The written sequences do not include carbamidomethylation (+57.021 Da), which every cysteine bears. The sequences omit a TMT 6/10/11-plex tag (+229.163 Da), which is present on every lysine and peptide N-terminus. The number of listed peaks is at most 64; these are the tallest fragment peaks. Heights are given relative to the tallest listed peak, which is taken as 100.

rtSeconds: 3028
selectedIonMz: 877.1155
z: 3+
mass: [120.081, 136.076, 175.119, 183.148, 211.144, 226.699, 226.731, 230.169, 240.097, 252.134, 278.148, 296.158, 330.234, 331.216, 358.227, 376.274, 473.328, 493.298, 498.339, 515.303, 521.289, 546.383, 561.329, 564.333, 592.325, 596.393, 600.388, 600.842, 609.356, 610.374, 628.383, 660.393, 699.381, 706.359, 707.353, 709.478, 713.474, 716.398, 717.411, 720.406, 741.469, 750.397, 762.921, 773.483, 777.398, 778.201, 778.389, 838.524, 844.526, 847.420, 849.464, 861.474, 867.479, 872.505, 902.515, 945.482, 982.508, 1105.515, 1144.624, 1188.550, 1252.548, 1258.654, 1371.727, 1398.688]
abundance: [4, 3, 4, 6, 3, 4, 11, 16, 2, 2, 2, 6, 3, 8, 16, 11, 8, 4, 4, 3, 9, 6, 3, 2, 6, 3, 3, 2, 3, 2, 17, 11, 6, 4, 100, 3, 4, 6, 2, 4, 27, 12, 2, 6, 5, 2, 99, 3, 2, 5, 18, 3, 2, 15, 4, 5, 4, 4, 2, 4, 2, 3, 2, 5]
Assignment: TPSLLMPPTPIM[Oxidation]CGGDW[Dioxidation]PLLR - 90%
Formula: C114[13C]4H190N27[15N]O33S3
Explained intensity: 25%
Cleavages seen: 11 of 20
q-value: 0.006
Residues the ladder does not order: P2-S3, P7-I11, G14-D16, P18-L20
Matched peaks: 175.12 is y1, 498.34 is y4, 716.40 is y5, 945.48 is y8, 1105.52 is y9, 1252.55 is y10, 331.22 is b1, 515.30 is b3, 628.38 is b4, 741.47 is b5, 872.51 is b6, 699.38 is y5-NH3, 1188.55 is y10-CH4SO, 1398.69 is y12-CH4SO, 610.37 is b4-H2O, 600.39 is a4, 713.47 is a5, 844.53 is a6, 230.17 is cleaved tag, 717.41 is y5 M+1

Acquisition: Organism of origin: Arabidopsis thaliana. The sample: material: whole seedlings. The enzyme used for digestion was trypsin. Measured on Q Exactive (HCD).